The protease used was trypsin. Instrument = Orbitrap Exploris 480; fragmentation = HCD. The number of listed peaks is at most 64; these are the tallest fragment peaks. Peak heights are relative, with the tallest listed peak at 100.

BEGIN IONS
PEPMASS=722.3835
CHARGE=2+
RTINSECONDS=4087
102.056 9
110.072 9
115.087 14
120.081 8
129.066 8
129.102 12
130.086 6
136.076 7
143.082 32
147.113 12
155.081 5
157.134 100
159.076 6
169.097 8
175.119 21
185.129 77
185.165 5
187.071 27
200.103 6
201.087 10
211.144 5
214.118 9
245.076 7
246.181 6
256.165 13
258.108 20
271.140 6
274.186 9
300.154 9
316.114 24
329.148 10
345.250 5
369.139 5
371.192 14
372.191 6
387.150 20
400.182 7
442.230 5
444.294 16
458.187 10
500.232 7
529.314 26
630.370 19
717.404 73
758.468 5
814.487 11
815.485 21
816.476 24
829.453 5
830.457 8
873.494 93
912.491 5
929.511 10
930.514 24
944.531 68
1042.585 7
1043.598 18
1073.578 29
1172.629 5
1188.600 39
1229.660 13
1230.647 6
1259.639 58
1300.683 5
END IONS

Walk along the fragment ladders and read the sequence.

Neutral mass 1442.752 Da (precursor m/z 722.3835, 2+).

y series, reading in from the C-terminus, initial value water plus a proton (19.018):
y1 175.119: +156.101 = R
y2 274.186: +99.067 = V
y4 444.294: +170.108 = a gap (could be A + V, or G + L/I, in either order)
y5 630.370: +186.076 = W
y6 717.404: +87.034 = S
y7 816.476: +99.072 = V
y8 873.494: +57.018 = G
y9 944.531: +71.037 = A
y10 1073.578: +129.047 = E
y11 1188.600: +115.022 = D
y12 1259.639: +71.039 = A
From the final y ion to the full peptide (MH+): 184.12 = a gap (could be A + L/I, in either order)

Take a proton (1.007) as the start and read the b series from the N-terminus:
b2 185.129: +184.122 = a gap (could be A + L/I, in either order)
b3 256.165: +71.036 = A
b4 371.192: +115.027 = D
b5 500.232: +129.040 = E

Together the steps give [184.122]ADEAGVSW[170.108]VR, with each open stretch written as its mass.

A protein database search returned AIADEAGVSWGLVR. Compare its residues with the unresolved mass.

- AI: calculated 184.121, observed 184.122
- GL: calculated 170.106, observed 170.108
Its calculated mass is 1442.752 Da, and the precursor gives 1442.752.

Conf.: near certain, 99%
Annotated peaks: y1 = 175.12, y2 = 274.19, y4 = 444.29, y5 = 630.37, y6 = 717.40, y7 = 816.48, y8 = 873.49, y9 = 944.53, y10 = 1073.58, y11 = 1188.60, y12 = 1259.64, b2 = 185.13, b3 = 256.17, b4 = 371.19, b5 = 500.23, a2 = 157.13, int. AG = 129.07, int. AD-CO = 159.08, int. AD = 187.07, int. EA = 201.09, int. DE = 245.08, int. EAG = 258.11, int. IAD = 300.15, int. ADE = 316.11, int. ADEA = 387.15, Imm-E = 102.06